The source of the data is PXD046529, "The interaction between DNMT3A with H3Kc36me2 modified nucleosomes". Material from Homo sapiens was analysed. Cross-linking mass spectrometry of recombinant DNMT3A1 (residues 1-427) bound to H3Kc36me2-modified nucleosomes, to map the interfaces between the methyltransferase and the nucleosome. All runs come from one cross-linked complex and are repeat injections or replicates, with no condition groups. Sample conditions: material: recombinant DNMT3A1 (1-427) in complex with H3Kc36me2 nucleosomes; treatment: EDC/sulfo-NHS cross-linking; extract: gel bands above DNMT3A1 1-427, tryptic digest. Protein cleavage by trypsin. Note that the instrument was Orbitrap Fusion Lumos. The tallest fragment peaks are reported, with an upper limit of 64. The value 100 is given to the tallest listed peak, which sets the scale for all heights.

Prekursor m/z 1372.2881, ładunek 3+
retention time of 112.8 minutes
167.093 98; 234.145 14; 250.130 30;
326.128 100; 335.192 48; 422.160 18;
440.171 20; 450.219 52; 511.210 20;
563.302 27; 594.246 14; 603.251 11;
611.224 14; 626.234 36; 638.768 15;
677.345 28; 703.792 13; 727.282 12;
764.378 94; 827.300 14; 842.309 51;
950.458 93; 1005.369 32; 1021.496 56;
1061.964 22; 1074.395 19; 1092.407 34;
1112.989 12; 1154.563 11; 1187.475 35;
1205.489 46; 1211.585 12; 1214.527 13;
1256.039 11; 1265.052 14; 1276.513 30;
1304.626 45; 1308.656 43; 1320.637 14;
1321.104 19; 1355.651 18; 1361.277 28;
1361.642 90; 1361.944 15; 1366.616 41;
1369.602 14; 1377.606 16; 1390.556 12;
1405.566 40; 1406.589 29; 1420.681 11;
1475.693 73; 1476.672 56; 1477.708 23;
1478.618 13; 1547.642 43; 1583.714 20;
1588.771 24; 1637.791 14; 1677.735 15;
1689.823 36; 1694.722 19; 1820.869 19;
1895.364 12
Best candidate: H[+57.0215]MNADTDYSIAEAAFNKGETAMTINGPWAWSNIDTSK (0.60); alternatively HM[+57.0215]NADTDYSIAEAAFNKGETAMTINGPWAWSNIDTSK (0.15)
Localization is not certain.
Ion assignments (best match): 167.093 a(1) | 234.145 y(2) | 326.128 b(2) | 335.192 y(3) | 422.160 b(3)-18 | 440.171 b(3) | 450.219 y(4) | 511.210 b(4) | 563.302 y(5) | 594.246 b(10)-18(2+) | 603.251 b(10)(2+) | 626.234 b(5) | 638.768 b(11)(2+) | 677.345 y(6) | 727.282 b(6) | 764.378 y(7) | 842.309 b(7) | 950.458 y(8) | 1005.369 b(8) | 1021.496 y(9) | 1061.964 b(19)(2+) | 1074.395 b(9)-18 | 1092.407 b(9) | 1187.475 b(10)-18 | 1205.489 b(10) | 1276.513 b(11) | 1304.626 y(11) | 1355.651 y(25)(2+) | 1361.642 y(12) | 1366.616 precursor-17(3+) | 1377.606 b(25)(2+) | 1405.566 b(12) | 1475.693 y(13) | 1547.642 b(14) | 1588.771 y(14) | 1689.823 y(15) | 1694.722 b(15) | 1820.869 y(16) | 1895.364 y(35)(2+)